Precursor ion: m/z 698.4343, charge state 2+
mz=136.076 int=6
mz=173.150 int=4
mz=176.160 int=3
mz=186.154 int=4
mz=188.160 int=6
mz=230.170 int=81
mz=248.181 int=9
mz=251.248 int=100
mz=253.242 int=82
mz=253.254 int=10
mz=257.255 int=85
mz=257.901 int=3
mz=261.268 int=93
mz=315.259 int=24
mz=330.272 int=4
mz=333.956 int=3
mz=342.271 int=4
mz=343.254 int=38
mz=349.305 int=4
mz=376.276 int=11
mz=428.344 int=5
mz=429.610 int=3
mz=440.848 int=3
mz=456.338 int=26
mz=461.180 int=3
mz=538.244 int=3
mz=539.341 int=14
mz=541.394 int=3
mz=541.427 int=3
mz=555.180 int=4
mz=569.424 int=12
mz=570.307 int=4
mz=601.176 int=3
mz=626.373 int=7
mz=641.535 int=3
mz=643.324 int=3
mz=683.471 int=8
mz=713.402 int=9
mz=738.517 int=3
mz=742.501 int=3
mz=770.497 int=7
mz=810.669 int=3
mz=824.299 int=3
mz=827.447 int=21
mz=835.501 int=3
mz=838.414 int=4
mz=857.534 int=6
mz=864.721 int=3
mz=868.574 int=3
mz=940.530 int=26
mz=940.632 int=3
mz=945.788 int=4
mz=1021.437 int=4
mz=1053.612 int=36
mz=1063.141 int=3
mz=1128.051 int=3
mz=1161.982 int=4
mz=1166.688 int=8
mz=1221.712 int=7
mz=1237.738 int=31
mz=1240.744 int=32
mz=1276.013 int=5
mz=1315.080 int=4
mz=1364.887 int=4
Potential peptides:
1. (+229.16)-ILLNSSYK(+229.16): 0.99
Mods: a TMT 6/10/11-plex tag on the N-terminus and a TMT 6/10/11-plex tag on K8 | Formula: C59[13C]8H112N12[15N]2O17 | Calculated mass: 1394.8539 Da | Precursor error: +0.1 ppm | Matched intensity: 37% | Cleavages seen: 7 of 7 | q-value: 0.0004 | From protein: Poly [ADP-ribose] polymerase (MGAL_10B032600, A0A8B6CYA7) | Position in protein: 1222-1229 | Species: Mytilus galloprovincialis | Neutral mass: 1394.854 Da
Fragment assignments:
mz,ion
376.276,y1
539.341,y2
626.373,y3
713.402,y4
827.447,y5
940.530,y6
1053.612,y7
343.254,b1
456.338,b2
569.424,b3
683.471,b4
770.497,b5
857.534,b6
315.259,a1
428.344,a2
541.427,a3
742.501,a5
136.076,Imm-Y
230.170,whole tag

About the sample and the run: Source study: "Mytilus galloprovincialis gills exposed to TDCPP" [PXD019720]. The sample was prepared from Mytilus galloprovincialis. Conditions of this sample: run type: fraction series; material: gills; mixed conditions: control, solvent control (acetone) and TDCPP 10 µg/L at 7 and 28 days; extract: high pH reversed-phase peptide fraction; fraction: fraction 8. Proteolytic enzyme: trypsin. Data acquired on LTQ Orbitrap Elite.